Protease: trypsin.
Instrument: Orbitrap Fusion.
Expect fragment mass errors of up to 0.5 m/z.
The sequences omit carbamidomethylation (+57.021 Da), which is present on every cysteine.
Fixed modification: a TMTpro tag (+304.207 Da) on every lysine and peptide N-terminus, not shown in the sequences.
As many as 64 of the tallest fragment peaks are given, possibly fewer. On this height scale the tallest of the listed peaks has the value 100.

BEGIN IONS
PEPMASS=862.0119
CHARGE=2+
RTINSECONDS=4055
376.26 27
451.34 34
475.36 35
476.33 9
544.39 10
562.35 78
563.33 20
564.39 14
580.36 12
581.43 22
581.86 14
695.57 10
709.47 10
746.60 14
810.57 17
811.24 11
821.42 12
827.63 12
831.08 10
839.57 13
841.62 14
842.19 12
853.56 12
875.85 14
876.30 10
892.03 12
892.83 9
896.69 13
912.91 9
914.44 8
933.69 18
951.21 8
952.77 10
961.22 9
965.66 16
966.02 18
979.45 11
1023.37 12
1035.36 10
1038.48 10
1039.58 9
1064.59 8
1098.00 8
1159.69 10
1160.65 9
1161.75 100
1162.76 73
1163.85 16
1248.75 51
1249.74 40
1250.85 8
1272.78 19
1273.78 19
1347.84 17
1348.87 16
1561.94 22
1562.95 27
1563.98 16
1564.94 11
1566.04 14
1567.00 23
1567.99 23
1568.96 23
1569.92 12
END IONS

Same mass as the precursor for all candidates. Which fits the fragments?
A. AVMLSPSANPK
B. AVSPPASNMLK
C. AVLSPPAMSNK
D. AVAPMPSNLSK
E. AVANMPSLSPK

B, which is AVSPPASNMLK.

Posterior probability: 99%
Ion assignments:
376.26  b1
451.34  y1
475.36  b2
476.33  b2 iso1
544.39  b3-H2O
562.35  b3
563.33  b3 iso1
581.43  y8^2
695.57  y3
827.63  b6
896.69  y5 or b7-H2O
914.44  b7
1064.59  y7
1159.69  b9
1160.65  b9 iso1
1161.75  y8
1162.76  y8 iso1
1248.75  y9
1249.74  y9 iso1
1272.78  b10
1273.78  b10 iso1
1347.84  y10
1348.87  y10 iso1